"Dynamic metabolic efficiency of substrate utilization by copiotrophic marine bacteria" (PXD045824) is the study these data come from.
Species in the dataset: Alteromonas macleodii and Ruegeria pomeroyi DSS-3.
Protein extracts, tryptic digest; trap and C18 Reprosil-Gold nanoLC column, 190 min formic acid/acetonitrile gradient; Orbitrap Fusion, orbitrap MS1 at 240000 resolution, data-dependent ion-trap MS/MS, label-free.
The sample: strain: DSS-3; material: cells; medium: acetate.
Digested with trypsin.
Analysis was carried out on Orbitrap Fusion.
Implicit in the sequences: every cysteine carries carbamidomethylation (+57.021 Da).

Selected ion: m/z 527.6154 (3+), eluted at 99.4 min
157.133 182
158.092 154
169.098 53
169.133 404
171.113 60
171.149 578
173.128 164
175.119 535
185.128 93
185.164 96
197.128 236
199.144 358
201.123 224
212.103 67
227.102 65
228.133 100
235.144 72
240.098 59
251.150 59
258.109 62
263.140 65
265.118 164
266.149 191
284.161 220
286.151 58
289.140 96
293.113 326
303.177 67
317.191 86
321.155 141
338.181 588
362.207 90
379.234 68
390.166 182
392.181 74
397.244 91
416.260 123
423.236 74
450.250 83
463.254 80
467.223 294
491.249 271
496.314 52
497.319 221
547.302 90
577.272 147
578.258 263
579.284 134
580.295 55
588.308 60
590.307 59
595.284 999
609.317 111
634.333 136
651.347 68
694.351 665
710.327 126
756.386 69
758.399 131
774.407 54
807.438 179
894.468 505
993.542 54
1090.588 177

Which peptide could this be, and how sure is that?
VVYEPVSLVQEYR 99%

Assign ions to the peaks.
175.119 is y1; 338.181 is y2; 467.223 is y3; 595.284 is y4; 694.351 is y5; 807.438 is y6; 894.468 is y7; 993.542 is y8; 1090.588 is y9; 199.144 is b2; 362.207 is b3; 491.249 is b4; 588.308 is b5; 774.407 is b7; 158.092 is y1-17; 321.155 is y2-17; 577.272 is y4-18; 578.258 is y4-17; 289.140 is y4-18^2; 756.386 is b7-18; 171.149 is a2; 463.254 is a4; 169.133 is internal PV-28; 173.128 is internal SL-28; 197.128 is internal PV; 201.123 is internal SL; 227.102 is internal EP; 228.133 is internal VQ; 235.144 is internal VY-28; 240.098 is internal QE-18; 258.109 is internal QE; 263.140 is internal VY; 265.118 is internal YE-28; 266.149 is internal PVS-18; 284.161 is internal PVS; 293.113 is internal YE; 390.166 is internal YEP; 392.181 is internal VYE; 397.244 is internal PVSL; 496.314 is internal PVSLV